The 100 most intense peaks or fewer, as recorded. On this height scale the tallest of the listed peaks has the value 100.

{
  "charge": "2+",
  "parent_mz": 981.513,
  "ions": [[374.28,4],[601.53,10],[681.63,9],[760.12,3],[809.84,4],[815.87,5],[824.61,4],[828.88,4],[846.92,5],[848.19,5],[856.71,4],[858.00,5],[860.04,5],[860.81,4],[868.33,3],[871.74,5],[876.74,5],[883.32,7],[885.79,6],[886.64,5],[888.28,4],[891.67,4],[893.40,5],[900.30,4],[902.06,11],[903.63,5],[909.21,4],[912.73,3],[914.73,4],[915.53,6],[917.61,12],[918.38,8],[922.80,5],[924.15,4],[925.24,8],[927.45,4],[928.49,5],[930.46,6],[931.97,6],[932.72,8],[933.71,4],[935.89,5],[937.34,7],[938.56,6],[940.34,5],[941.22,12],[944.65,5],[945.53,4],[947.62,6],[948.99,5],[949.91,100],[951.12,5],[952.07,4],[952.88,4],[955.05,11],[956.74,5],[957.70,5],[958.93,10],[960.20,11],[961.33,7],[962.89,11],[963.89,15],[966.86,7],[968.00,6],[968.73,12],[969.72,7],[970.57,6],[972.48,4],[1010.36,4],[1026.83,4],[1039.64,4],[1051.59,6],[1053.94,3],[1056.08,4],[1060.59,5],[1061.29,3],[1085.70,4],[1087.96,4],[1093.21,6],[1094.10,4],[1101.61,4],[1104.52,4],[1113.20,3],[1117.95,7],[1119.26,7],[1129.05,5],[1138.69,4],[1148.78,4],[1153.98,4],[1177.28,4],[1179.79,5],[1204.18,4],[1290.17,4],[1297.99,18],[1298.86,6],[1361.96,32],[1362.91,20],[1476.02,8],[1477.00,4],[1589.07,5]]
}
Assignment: LPYLNPM[Oxidation]NM[Oxidation]LQVEVLR
Assignment confidence: good, 90%
Other contenders: n/a
Bond coverage: 5 of 15
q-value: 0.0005
Measured neutral mass: 1961.011 Da
Order not shown by the fragments: L1-Y3, P6-M7, N8-M9, L10-R16
Explained peaks:
y7	856.71
y9 +NM[Oxidation]	1117.95
y11 +PM[Oxidation]	1361.96
y12 +N	1476.02
y13 +L	1589.07
b5	601.53
b6-NH3 or y11²⁺	681.63
y11+i	1362.91
y12+i	1477.00

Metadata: Organism(s): Selaginella moellendorffii. Conditions of this sample: run type: fraction series; material: green tissue; extract: native protein extract, size exclusion chromatography; fraction: SEC fraction 06. Proteolytic enzyme: trypsin. MS instrument: Orbitrap Fusion Lumos. MS2 resolution: low (0.5 m/z tolerance).